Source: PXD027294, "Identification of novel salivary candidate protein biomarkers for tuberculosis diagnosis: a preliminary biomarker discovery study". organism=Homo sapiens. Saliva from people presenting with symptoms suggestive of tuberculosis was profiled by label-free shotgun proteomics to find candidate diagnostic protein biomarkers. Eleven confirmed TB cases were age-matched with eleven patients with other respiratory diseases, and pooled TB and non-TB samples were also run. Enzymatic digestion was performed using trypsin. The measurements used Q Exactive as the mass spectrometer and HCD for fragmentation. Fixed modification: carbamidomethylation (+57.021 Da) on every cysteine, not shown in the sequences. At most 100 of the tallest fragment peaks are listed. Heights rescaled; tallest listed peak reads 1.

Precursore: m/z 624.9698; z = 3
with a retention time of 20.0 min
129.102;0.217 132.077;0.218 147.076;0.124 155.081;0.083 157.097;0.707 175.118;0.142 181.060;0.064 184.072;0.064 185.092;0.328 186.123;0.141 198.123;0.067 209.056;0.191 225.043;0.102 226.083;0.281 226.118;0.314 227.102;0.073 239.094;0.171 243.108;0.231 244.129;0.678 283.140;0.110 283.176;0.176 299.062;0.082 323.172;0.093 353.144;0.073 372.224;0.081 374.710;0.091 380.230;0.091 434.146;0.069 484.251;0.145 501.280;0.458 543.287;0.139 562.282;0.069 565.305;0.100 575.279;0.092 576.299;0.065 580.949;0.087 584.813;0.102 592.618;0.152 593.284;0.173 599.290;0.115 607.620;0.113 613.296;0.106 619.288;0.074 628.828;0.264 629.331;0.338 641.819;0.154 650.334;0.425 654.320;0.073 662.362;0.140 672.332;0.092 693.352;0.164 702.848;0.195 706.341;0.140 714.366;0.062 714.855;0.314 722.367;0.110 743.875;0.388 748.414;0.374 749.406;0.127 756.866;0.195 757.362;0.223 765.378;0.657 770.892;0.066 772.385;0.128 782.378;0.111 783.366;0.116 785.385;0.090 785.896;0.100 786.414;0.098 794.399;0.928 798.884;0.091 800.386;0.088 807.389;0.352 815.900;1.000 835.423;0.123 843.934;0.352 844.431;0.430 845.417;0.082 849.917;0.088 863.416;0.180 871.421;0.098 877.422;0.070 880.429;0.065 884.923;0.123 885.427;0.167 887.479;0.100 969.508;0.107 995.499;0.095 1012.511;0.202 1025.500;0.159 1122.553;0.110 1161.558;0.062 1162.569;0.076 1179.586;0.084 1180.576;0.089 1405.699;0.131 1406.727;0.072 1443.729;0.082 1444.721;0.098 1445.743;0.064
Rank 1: NQTTEMRPER[Deamidated]QPQTR
Certainty: 0.80
Close rivals: NQTTEMRPERQ[Deamidated]PQTR, 0.10
The fragments leave the site open.
Protein match: Cornulin (CRNN, Q9UBG3)
Species: Homo sapiens
Observed mass: 1871.888 Da
Labelled peaks (top candidate): 175.118 y1, 501.280 y4, 629.331 y5, 786.414 y6, 1012.511 y8, 584.813 y9²⁺, 650.334 y10²⁺, 714.855 y11²⁺, 765.378 y12²⁺, 815.900 y13²⁺, 243.108 b2, 484.251 y4-NH3, 995.499 y8-NH3, 576.299 y9-NH3²⁺, 641.819 y10-NH3²⁺, 706.341 y11-NH3²⁺, 756.866 y12-NH3²⁺, 807.389 y13-NH3²⁺, 871.421 y14-NH3²⁺, 226.083 b2-NH3, 619.288 parent-NH3³⁺, 757.362 y12-NH3²⁺ 13C